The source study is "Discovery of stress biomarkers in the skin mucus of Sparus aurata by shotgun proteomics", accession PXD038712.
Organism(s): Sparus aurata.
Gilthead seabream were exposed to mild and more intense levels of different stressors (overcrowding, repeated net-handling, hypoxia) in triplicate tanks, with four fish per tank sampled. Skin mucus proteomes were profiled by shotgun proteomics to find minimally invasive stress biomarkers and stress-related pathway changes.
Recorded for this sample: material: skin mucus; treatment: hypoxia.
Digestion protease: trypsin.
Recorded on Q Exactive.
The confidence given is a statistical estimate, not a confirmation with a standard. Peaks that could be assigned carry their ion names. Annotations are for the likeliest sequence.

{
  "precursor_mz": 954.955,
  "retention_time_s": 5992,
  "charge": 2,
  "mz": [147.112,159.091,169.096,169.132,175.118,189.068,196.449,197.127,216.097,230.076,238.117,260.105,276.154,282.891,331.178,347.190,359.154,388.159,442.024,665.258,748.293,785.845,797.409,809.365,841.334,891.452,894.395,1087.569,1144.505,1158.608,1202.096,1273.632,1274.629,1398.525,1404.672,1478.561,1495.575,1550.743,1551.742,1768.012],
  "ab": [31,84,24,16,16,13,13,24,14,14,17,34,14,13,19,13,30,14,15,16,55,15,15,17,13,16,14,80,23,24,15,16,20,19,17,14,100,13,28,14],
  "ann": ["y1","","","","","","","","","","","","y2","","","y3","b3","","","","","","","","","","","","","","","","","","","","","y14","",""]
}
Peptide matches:
  KDDPMTNLNTAFDVAEK (prob. 90%)
Mods: none | Theoretical neutral mass: 1907.8935 Da | Matched intensity: 10% | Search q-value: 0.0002 | Species: Sparus aurata